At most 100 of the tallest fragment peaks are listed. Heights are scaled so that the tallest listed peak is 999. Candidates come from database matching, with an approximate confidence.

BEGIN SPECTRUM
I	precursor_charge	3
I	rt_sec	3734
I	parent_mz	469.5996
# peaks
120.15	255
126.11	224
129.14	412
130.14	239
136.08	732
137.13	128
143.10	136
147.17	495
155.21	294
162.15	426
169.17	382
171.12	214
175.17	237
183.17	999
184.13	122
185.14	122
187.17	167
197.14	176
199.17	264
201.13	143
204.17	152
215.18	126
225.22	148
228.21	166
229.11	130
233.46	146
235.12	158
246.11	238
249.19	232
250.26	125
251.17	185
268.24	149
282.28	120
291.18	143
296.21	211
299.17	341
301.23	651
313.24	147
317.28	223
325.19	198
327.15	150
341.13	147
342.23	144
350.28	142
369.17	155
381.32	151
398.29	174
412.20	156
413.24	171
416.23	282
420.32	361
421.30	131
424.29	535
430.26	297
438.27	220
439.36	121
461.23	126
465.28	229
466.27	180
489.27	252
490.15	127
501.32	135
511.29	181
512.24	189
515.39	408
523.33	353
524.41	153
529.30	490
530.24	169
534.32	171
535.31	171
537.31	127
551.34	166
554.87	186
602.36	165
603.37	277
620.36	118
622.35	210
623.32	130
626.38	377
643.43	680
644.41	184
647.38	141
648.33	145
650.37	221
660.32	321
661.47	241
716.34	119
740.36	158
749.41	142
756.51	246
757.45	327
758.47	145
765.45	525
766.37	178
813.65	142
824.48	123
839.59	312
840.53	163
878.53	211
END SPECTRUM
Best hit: [+26.0157]-KQM[+15.9949]VIDVLHPGK (0.90)
Bond coverage: 10 of 11; Residues whose order the peaks leave open: Q2-M3
Labelled peaks:
mz,ion
147.17,y1+ +K
204.17,y2+ +G
301.23,y3+ +P
438.27,y4+ +H
551.34,y5+ +L
650.37,y6+ +V
765.45,y7+ +D
878.53,y8+ +I
155.21,b1+ +[+26.0157]-K
430.26,b3+ +QM[+15.9949]
529.30,b4+ +V
757.45,b6+ +ID
602.36,b10++
129.14,y1-H2O+
187.17,y2-NH3+
420.32,y4-H2O+
534.32,y5-NH3+
412.20,b3-H2O+
413.24,b3-NH3+
511.29,b4-H2O+
530.24,b4+ isotope
758.47,b6+ isotope
766.37,y7+ isotope

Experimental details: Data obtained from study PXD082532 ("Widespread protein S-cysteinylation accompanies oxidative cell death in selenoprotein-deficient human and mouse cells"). Species listed for the study: Homo sapiens and Mus musculus. Recorded for this sample: extract: in-gel tryptic digest. Digestion of the proteins employed trypsin. Acquisition details: instrument Orbitrap Fusion Lumos, fragmentation HCD. Fragments were measured at unit resolution, so match them within 0.5 m/z.